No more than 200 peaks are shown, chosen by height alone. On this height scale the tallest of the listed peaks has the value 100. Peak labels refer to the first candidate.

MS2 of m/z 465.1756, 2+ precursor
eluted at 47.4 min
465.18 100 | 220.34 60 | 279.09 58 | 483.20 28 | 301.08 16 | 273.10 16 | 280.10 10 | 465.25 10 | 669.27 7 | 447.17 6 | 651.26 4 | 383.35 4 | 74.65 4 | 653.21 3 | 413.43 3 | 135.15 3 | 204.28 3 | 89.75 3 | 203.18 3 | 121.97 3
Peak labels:
279.09: b2
280.10: b2 isotope
651.26: y5
Leading candidate: DYC[+57.0215]DNSR
Confidence in the match: 0.60

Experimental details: The proteins were cleaved with trypsin. Peptides were fragmented with HCD and the spectra were recorded on Q Exactive HF.